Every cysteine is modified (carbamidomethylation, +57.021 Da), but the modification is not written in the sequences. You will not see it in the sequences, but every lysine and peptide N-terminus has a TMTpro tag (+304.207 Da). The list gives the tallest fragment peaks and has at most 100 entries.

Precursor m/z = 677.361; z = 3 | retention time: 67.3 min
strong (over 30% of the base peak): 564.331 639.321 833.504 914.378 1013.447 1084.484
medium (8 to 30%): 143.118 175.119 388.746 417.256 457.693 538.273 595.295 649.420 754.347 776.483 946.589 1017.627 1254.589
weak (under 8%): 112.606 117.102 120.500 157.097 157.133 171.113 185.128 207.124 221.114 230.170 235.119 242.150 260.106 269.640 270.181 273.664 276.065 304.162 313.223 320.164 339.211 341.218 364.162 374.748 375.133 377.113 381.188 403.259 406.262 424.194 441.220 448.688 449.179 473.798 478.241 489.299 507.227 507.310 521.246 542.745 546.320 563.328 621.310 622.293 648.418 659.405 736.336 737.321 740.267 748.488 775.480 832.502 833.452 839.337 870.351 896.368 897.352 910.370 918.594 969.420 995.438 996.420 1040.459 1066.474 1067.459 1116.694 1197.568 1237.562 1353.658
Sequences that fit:
  TTGLVGLAVCDTPHER - 99%
Modifications: only the fixed ones | Formula: C80[13C]7H145N23[15N]2O28S | Theoretical neutral mass: 2029.0587 Da | Matched intensity: 85% | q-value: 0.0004 | Protein: NADH dehydrogenase [ubiquinone] 1 alpha subcomplex subunit 5 (Ndufa5, Q9CPP6) | Residues: 8-23 | Protein's organism: Mus musculus | Observed mass: 2029.061 Da | Stretches of unproven order: none
Peaks accounted for:
- 833.504: b_6
- 914.378: y_7
- 639.321: y_5
- 564.331: b_3
- 1013.447: y_8
- 1084.484: y_9
- 538.273: y_4
- 754.347: y_6
- 776.483: b_5
- 1254.589: y_11
- 946.589: b_7
- 143.118: int. GL-CO
- 1017.627: b_8
- 175.119: y_1
- 457.693: y_7^2+
- 171.113: int. GL
- 521.246: y_4-NH3
- 897.352: y_7-NH3
- 242.150: int. GLA
- 406.262: b_1
- 1197.568: y_10
- 235.119: int. PH
- 304.162: y_2
- 748.488: a_5
- 441.220: y_3
- 276.065: int. CD
- 377.113: int. CDT
- 918.594: a_7
- 507.227: y_8^2+
- 507.310: b_2
- 896.368: y_7-H2O
- 996.420: y_8-NH3
- 269.640: y_4^2+
- 424.194: y_3-NH3
- 1067.459: y_9-NH3
- 448.688: y_7-H2O^2+
- 1353.658: y_12
- 270.181: int. GLV
- 157.097: int. VG
- 737.321: y_6-NH3
- 659.405: b_4-H2O
- 185.128: int. LA
- 1116.694: b_9
- 736.336: y_6-H2O
- 546.320: b_3-H2O
- 260.106: int. VC
- 621.310: y_5-H2O
- 622.293: y_5-NH3
- 449.179: y_7-NH3^2+
- 364.162: int. PHE
- 341.218: int. VGLA
- 1066.474: y_9-H2O
- 1237.562: y_11-NH3
- 207.124: int. PH-CO
- 489.299: b_2-H2O
- 995.438: y_8-H2O
- 221.114: y_3^2+
- 375.133: int. VCD
- 320.164: y_5^2+
- 157.133: int. LA-CO
- 542.745: y_9^2+

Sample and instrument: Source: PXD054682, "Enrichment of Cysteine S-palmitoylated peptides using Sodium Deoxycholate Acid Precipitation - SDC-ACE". The study covers Acyrthosiphon pisum and Mus musculus. Enzyme used for proteolysis: trypsin. Fragmentation method: HCD.